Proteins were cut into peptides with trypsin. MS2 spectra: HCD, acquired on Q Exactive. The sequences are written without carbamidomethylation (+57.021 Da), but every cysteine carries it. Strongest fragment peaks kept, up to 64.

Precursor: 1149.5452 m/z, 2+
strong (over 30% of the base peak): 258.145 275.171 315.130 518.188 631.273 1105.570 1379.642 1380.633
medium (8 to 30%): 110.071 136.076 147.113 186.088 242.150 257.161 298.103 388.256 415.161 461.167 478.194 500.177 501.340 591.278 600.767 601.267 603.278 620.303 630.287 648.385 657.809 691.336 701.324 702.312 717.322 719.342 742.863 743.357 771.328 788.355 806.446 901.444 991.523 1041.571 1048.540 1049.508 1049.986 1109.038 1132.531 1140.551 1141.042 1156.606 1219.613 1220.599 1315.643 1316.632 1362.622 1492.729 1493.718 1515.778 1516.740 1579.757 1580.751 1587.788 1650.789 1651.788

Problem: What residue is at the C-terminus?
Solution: That is lysine (K).

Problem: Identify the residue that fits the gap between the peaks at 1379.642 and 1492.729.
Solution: For a gap of 113.087, the match is leucine or isoleucine (L/I), with residue mass 113.084.

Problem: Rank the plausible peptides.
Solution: QGEYGLASICNGGGGASAM[Oxidation]LIQK [very high, 99%]

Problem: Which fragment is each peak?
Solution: 518.188 -> b_5-NH3, 631.273 -> b_6-NH3, 315.130 -> b_3, 1105.570 -> y_12, 275.171 -> y_2, 258.145 -> y_2-NH3, 1379.642 -> y_14, 1580.751 -> y_16 isotope, 702.312 -> b_7-NH3, 136.076 -> immonium Y, 388.256 -> y_3, 257.161 -> y_2-H2O, 501.340 -> y_4, 1141.042 -> precursor-NH3++, 1651.788 -> y_17 isotope, 788.355 -> b_8-H2O, 461.167 -> b_4-NH3, 1579.757 -> y_16, 147.113 -> y_1, 806.446 -> y_7, 1041.571 -> y_12-CH4SO, 1315.643 -> y_14-CH4SO, 1048.540 -> y_11, 1219.613 -> y_13, 719.342 -> b_7, 701.324 -> b_7-H2O, 242.150 -> IQ internal, 1650.789 -> y_17, 901.444 -> b_9-H2O, 1140.551 -> precursor-H2O++, 186.088 -> b_2, 478.194 -> b_4, 991.523 -> y_10, 630.287 -> b_6-H2O, 298.103 -> b_3-NH3, 1492.729 -> y_15, 1362.622 -> y_14-NH3

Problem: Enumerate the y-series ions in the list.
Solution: y1, y2, y3, y4, y7, y10, y11, y12, y13, y14, y15, y16 and y17.

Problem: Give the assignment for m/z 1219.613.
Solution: You are looking at y_13 at m/z 1219.613, which corresponds to the last 13 residues (NGGGGASAMLIQK), charge 1+.

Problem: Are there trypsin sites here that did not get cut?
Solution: No.

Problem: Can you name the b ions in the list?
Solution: b2, b3, b4 and b7.